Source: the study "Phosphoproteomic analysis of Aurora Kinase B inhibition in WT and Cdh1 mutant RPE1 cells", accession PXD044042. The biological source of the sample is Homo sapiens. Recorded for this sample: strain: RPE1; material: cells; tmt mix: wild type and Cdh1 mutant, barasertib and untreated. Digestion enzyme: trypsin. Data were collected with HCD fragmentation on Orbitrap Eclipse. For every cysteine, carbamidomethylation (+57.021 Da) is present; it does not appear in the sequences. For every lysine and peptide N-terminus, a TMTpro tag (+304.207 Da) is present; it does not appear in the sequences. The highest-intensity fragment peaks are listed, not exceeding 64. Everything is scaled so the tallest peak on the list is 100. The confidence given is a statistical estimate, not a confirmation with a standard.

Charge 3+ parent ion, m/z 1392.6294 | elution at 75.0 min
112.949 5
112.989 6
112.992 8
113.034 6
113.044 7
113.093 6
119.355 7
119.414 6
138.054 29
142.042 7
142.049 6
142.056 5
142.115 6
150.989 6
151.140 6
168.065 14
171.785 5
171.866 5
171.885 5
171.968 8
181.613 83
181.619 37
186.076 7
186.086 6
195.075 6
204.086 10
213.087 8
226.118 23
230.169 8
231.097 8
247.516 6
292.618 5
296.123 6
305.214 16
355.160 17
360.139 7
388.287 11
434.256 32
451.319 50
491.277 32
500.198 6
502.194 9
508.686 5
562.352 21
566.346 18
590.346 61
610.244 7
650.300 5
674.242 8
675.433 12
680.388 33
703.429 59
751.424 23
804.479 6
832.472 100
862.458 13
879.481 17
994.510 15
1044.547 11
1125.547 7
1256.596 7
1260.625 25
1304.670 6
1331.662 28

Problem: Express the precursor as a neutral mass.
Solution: Computed: 4174.866 Da. Method: (m/z − 1.00728) × 3.

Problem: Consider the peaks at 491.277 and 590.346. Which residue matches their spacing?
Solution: The spacing comes out at 99.069. That corresponds to valine (V), residue mass 99.068.

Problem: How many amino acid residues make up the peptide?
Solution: Its length is 32 residues.

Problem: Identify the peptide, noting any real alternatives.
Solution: EGVIEPDTDAPQEM[Oxidation]GDENAEITEEMMDQANDK, probability 85% / EGVIEPDTDAPQEMGDENAEITEEM[Oxidation]MDQANDK, probability 10%
The doubt is over which residue is modified.

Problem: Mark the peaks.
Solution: 832.472 b(5) | 590.346 b(3) | 703.429 b(4) | 451.319 y(1) | 680.388 y(3) | 491.277 b(2) | 434.256 b(1) | 1331.662 b(10) | 1260.625 b(9) | 226.118 int. PQ | 751.424 y(4) | 562.352 a(3) | 566.346 y(2) | 879.481 y(5) | 355.160 int. PQE | 305.214 whole tag | 994.510 y(6) | 862.458 y(5)-NH3 | 675.433 a(4) | 1044.547 b(7) | 502.194 int. PQEM[Oxidation] | 213.087 int. PD | 674.242 int. PQEM[Oxidation]GD | 231.097 int. TE | 1256.596 y(8) | 1125.547 y(7) | 360.139 int. TEE | 186.086 int. NA | 500.198 int. PDTDA | 804.479 a(5)

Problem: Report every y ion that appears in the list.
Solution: y1, y2, y3, y4, y5, y6, y7 and y8.